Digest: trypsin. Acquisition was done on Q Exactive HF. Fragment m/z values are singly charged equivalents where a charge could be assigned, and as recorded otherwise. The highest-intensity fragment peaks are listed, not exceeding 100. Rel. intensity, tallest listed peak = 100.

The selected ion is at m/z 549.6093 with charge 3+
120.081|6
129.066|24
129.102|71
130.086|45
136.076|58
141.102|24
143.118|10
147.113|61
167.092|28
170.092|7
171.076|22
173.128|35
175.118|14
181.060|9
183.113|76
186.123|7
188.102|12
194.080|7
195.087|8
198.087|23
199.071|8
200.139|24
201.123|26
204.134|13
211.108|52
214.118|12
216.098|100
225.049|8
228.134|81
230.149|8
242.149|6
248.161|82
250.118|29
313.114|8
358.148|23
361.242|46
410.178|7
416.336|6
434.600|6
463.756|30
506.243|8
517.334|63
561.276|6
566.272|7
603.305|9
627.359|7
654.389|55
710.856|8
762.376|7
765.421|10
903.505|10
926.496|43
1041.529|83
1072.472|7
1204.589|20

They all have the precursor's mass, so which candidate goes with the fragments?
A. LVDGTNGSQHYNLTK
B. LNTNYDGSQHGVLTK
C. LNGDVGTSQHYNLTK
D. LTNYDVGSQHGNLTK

B fits best. The b and y ions that match come to 3 for A, 10 for B, 4 for C and 3 for D.

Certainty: very high, 99%
Labelled peaks:
m/z 216.098: int(NT)
m/z 1041.529: y10
m/z 248.161: y2
m/z 228.134: b2
m/z 129.102: y1-18
m/z 517.334: y5
m/z 147.113: y1
m/z 136.076: Imm-Y
m/z 654.389: y6
m/z 211.108: b2-17
m/z 361.242: y3
m/z 130.086: y1-17
m/z 926.496: y9
m/z 463.756: y9^2+
m/z 167.092: int(HG-28)
m/z 200.139: a2
m/z 198.087: int(NT-18)
m/z 1204.589: y11
m/z 188.102: int(NT-28)
m/z 765.421: y7-17
m/z 230.149: y2-18
m/z 195.087: int(HG)
m/z 410.178: int(GSQH)